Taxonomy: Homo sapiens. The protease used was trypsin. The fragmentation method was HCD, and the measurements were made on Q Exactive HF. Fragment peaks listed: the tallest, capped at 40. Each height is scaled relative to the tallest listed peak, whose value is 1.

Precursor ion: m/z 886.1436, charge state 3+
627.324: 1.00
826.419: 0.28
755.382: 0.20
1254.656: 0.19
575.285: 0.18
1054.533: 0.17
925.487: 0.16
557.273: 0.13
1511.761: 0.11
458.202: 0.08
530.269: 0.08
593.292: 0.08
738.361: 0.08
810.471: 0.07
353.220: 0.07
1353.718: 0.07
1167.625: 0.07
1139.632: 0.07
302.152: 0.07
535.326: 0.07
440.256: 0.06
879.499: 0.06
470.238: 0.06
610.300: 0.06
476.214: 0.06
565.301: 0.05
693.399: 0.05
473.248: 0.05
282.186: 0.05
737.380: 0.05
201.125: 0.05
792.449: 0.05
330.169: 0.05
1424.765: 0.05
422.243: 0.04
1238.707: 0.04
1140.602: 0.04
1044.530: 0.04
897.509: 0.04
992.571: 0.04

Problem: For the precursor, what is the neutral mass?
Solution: From (m/z − 1.00728) × 3 we get 2655.409 Da.

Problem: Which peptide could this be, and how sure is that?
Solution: ATFSSVPLAASISAVSLEVAQPGPSNR, very high

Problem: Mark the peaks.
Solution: [(201.125, "int SI"), (302.152, "b3-H2O"), (330.169, "int SLE"), (353.220, "int PLAA"), (473.248, "y4"), (476.214, "b5-H2O"), (530.269, "y5"), (565.301, "a6"), (575.285, "b6-H2O"), (593.292, "b6"), (610.300, "y6-NH3"), (627.324, "y6"), (738.361, "y7-NH3"), (755.382, "y7"), (826.419, "y8"), (925.487, "y9"), (1054.533, "y10"), (1167.625, "y11"), (1254.656, "y12"), (1353.718, "y13"), (1424.765, "y14")]